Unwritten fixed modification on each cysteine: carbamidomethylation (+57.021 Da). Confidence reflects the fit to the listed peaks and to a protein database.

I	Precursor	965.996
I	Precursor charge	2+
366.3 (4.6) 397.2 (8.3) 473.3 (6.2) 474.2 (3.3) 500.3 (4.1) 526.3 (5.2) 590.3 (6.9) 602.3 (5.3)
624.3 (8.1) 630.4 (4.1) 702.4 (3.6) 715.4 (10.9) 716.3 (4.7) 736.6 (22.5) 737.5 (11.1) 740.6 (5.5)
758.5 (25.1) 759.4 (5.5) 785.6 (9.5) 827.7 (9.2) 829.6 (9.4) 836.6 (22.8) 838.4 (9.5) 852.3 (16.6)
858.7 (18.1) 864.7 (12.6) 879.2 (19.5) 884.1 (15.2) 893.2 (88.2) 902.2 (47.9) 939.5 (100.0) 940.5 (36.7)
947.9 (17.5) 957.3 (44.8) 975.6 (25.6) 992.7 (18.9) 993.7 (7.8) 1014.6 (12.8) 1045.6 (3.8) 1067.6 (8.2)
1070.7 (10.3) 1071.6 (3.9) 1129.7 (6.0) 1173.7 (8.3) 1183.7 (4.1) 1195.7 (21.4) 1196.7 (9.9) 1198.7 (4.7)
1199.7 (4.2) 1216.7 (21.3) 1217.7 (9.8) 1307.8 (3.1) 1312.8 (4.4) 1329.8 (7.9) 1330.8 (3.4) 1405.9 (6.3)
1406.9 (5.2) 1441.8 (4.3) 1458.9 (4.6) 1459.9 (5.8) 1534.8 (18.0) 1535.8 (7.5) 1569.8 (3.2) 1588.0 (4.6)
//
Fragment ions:
397.2 → y3 +HIK
526.3 → y4 +E
736.6 → y6 +PI
864.7 → y7 +K
992.7 → y8 +Q
1129.7 → y9 +D[Cation:Na]
1216.7 → y10 +S
1329.8 → y11 +I
1458.9 → y12 +E
1588.0 → y13 +E
858.7 → y14(2+) +K
473.3 → b4
602.3 → b5 +E
715.4 → b6 +I
939.5 → b8 +SD[Cation:Na]
1067.6 → b9 +Q
1195.7 → b10 +K
1405.9 → b12 +PI
1534.8 → b13 +E
836.6 → b14(2+) +H
893.2 → b15(2+) +I
975.6 → y8-17
1198.7 → y10-18
1312.8 → y11-17
1441.8 → y12-17
1569.8 → y13-18
785.6 → b7-17 or y13-18(2+)
957.3 → precursor-18(2+)
716.3 → b6 isotope
737.5 → y6 isotope
940.5 → b8 isotope
993.7 → y8 isotope
1196.7 → b10 isotope
1217.7 → y10 isotope
1330.8 → y11 isotope
1406.9 → b12 isotope
1535.8 → b13 isotope
Best match: SQKEEISDQKPIEHIK and a sodium ion in place of a proton (+21.982 Da), position not fixed by the fragments
Assignment confidence: very likely, 90%
Runners-up: none in contention

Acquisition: The biological material was derived from Saccharomyces cerevisiae. Conditions of this sample: material: Snf2-GFP affinity purification; extract: GFP nanobody pull-down, in-gel trypsin digest. Proteins were digested with trypsin. The measurements were made on Orbitrap Fusion. MS2 resolution: low (0.5 m/z tolerance).